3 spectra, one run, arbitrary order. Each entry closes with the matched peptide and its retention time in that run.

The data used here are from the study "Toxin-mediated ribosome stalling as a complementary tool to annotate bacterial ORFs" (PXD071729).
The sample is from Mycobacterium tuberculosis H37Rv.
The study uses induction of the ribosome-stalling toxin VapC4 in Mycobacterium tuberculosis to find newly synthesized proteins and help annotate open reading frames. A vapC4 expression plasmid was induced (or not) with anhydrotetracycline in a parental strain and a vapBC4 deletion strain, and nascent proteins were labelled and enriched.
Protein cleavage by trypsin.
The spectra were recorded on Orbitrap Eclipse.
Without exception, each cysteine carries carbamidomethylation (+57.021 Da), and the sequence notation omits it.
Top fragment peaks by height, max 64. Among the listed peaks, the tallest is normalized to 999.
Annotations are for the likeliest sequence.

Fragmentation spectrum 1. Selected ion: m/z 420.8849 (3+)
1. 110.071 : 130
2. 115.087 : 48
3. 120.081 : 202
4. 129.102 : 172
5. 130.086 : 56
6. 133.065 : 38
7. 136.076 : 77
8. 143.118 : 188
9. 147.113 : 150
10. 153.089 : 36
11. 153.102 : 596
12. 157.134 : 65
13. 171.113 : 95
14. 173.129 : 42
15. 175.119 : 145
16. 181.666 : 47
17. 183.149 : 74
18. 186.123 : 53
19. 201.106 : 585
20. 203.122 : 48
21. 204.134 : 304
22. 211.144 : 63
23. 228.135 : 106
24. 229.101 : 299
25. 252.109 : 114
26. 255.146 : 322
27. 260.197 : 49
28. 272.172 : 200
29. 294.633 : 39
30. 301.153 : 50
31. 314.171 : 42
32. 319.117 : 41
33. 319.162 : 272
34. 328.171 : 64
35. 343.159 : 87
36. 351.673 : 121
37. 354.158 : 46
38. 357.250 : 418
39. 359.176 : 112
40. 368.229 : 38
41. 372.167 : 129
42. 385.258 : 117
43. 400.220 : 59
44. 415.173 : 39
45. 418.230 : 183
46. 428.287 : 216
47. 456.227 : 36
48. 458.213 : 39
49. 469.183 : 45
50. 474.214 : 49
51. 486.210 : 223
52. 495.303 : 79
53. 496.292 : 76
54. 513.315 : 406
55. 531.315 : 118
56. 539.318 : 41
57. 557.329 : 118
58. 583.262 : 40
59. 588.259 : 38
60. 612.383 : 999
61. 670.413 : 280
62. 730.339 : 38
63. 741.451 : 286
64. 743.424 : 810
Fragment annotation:
ion	m/z
y4-17^2+	201.11
y2	204.13
y3	319.16
b4	486.21
immonium F	120.08
y4	418.23
y1-18	129.10
y1	147.11
immonium H	110.07
b3	372.17
y5	531.32
immonium Y	136.08
y4-18	400.22
y1-17	130.09
y2-18	186.12
y3-18	301.15
b3-18	354.16
b4-17	469.18
b5	583.26
internal-YHN	415.17
a4	458.21
b6	730.34
Top hit: AYHNPFIVN[+0.9840]GK
ID confidence: very high
Elution time: 63.9 minutes

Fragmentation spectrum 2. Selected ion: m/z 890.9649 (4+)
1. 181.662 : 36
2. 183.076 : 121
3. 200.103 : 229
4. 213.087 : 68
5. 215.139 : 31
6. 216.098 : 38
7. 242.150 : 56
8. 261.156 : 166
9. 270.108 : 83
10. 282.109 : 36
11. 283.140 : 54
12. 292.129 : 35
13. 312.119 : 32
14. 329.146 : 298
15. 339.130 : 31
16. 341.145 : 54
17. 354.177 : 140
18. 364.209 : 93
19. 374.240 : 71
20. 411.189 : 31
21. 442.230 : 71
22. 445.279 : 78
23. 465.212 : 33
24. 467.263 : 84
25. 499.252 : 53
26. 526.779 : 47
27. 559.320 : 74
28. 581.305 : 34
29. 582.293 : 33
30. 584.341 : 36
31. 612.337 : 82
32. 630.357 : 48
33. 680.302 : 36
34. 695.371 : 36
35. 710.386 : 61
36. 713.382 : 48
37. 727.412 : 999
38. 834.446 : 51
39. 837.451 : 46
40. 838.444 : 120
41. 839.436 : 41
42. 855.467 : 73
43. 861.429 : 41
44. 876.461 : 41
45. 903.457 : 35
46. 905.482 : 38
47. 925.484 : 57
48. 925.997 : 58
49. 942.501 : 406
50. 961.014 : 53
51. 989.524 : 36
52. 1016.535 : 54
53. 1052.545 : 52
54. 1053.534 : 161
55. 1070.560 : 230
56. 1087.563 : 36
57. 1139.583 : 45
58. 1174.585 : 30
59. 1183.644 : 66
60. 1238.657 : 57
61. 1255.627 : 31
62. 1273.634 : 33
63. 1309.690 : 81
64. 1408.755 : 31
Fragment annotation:
ion	m/z
y7	727.41
y9	942.50
b3	329.15
y10	1070.56
b2	200.10
y2	261.16
y10-17	1053.53
internal-PANA	354.18
b2-17	183.08
y8-17	838.44
y7^2+	364.21
internal-PANAI	467.26
internal-GPD	270.11
b6	612.34
y4	445.28
y5	559.32
y8	855.47
y3	374.24
b4	442.23
internal-PD	213.09
y11	1183.64
y7-17	710.39
internal-LQ	242.15
internal-AGPD	341.15
internal-PAN	283.14
b9	1016.54
b5	499.25
b19^2+	961.01
y21^2+	1052.55
b7	713.38
y6	630.36
y10-18^2+	526.78
internal-QS	216.10
a6	584.34
b7-18	695.37
b20^2+	989.52
b8	903.46
internal-TW[+3.9949]	292.13
internal-PANAIN	581.31
b3-17	312.12
internal-LT	215.14
Top hit: AQELGLTW[+3.9949]LAEIGAHGVVAGPDSTLQSQPANAINK
ID confidence: high
Elution time: 107.3 minutes

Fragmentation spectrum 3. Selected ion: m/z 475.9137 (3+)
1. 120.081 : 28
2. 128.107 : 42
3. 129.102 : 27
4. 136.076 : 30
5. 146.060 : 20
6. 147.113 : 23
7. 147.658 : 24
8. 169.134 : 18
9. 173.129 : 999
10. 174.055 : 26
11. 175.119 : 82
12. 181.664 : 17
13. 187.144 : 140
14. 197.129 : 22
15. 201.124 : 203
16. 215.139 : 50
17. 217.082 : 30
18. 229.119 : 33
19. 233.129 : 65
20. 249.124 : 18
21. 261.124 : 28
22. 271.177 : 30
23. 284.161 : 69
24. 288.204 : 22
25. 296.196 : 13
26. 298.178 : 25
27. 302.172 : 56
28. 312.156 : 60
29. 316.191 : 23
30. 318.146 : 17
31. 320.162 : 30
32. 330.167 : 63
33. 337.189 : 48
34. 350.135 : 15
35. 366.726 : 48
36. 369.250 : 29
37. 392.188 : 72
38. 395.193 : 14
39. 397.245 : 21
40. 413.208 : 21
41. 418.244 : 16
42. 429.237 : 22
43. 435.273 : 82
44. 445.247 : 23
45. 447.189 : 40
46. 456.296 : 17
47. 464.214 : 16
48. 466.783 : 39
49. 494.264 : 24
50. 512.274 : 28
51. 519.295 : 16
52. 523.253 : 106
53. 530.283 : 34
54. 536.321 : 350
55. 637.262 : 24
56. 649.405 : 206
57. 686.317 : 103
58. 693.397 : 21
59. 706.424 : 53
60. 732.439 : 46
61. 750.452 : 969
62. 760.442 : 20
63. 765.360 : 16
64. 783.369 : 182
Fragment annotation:
ion	m/z
a2	173.13
b2	201.12
y6	783.37
y4	523.25
y5	686.32
y6^2+	392.19
internal-LDT	330.17
internal-LDT-18	312.16
y2	337.19
internal-PYGE	447.19
b5	530.28
y2-17	320.16
immonium Y	136.08
b5-18	512.27
y1-18	129.10
internal-PYGEW[+3.9949]	637.26
y1	147.11
b4	429.24
internal-PYG	318.15
y6-18	765.36
internal-YGE	350.14
b3-18	296.20
Top hit: TVLDTLPYGEW[+3.9949]K
ID confidence: high
Elution time: 91.1 minutes